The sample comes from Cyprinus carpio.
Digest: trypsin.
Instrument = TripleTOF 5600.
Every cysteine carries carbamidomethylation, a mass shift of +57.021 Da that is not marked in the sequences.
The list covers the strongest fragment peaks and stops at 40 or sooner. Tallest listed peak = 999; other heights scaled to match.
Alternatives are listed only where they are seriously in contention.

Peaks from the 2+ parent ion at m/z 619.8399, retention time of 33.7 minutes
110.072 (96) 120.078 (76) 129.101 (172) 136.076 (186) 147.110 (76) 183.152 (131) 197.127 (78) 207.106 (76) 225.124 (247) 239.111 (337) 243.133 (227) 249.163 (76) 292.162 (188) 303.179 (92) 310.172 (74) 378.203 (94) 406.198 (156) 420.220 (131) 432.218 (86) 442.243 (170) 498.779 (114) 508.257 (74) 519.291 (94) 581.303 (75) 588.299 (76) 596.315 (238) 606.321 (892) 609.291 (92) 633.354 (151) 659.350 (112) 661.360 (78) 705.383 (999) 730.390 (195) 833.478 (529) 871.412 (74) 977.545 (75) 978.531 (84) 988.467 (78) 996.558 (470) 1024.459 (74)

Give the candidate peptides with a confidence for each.
(ac)-SIYKVSVSTGR, firm, 99%

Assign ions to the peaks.
immonium Y (136.076); b2-H2O (225.124); b2 (243.133); a3 (378.203); b3 (406.198); y4 (420.220); y9(2+) (498.779); y5 (519.291); y6-H2O (588.299); y6 (606.321); b5 (633.354); y7 (705.383); y8 (833.478); y9-H2O (978.531); y9 (996.558)